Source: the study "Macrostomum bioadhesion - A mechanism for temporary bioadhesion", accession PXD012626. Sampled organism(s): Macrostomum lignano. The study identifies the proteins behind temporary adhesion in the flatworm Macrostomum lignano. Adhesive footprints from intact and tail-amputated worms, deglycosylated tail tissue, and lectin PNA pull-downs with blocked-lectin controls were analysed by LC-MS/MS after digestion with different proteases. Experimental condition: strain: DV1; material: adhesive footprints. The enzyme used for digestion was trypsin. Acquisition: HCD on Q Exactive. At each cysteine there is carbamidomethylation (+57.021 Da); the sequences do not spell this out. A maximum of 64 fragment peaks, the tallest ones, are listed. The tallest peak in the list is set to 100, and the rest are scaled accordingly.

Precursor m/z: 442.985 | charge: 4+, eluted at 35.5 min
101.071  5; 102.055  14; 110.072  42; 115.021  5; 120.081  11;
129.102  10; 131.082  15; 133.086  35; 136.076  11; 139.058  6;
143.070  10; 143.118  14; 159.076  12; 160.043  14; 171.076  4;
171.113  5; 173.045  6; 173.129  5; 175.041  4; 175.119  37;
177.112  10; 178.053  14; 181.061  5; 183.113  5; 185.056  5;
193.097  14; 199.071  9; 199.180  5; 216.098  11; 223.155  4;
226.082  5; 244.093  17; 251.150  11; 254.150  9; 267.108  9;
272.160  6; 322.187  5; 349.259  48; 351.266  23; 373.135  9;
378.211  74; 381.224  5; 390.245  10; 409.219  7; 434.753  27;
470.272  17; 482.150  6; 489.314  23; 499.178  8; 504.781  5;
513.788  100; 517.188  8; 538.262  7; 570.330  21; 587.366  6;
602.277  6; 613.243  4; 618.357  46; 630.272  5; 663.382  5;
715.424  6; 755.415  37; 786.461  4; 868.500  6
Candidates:
* NEESGLISALHEVSKR, 99%
Modified residues: none
Elemental formula: C74H125N23O27
Cleavages seen: 12 of 15
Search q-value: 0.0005
Neutral mass: 1767.911 Da
Residues the ladder does not order: N1-E2, S4-G5, S14-K15
Assignments: y9²⁺ = 513.788, y6²⁺ = 378.211, y5 = 618.357, imm H = 110.072, y1 = 175.119, y6 = 755.415, y7²⁺ = 434.753, y4 = 489.314, y10²⁺ = 570.330, b2 = 244.093, y8²⁺ = 470.272, internal SA-CO = 131.082, internal GL-CO = 143.118, imm E = 102.055, internal SA = 159.076, a2 = 216.098, internal LH = 251.150, y3 = 390.245, b3 = 373.135, internal HE = 267.108, internal ISA-H2O = 254.150, b5-H2O = 499.178, b5 = 517.188, internal SALH = 409.219, y7 = 868.500, a6 = 602.277, internal ISA = 272.160, b6 = 630.272, internal GL = 171.113, b2-H2O = 226.082, internal ALH = 322.187, y9-H2O²⁺ = 504.781, internal LH-CO = 223.155, b6-NH3 = 613.243